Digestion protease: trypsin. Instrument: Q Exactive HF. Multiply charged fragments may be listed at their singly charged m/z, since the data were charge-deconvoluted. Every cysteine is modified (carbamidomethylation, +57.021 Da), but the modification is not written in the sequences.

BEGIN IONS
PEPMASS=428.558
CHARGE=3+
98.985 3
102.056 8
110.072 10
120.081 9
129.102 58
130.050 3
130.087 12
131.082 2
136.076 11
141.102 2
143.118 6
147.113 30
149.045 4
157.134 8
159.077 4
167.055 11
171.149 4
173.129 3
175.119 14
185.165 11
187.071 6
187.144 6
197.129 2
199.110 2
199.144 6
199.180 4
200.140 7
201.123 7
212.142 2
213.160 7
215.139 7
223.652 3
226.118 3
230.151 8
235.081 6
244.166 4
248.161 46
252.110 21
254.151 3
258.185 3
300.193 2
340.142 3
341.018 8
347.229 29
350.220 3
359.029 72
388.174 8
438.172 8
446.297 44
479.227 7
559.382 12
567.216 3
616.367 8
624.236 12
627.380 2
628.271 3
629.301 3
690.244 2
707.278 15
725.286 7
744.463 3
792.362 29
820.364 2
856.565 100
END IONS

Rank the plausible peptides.
NHGEEGTIVVTK
Reliability: very strong, 99%

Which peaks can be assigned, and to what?
immonium E (102.056), immonium H (110.072), y1-H2O (129.102), y1-NH3 (130.087), y1 (147.113), y4-NH3²⁺ (215.139), y4²⁺ (223.652), y2-H2O (230.151), b2-NH3 (235.081), y2 (248.161), b2 (252.110), int VVT (300.193), y3 (347.229), y7-H2O²⁺ (350.220), b4 (438.172), y4 (446.297), y5 (559.382), b5 (567.216), b6 (624.236), b7-H2O (707.278), b7 (725.286), b8-H2O (820.364)

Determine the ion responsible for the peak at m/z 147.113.
m/z 147.113, ion y1, the last residue (K), charge 1+.

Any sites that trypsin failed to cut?
Missed cleavages: none.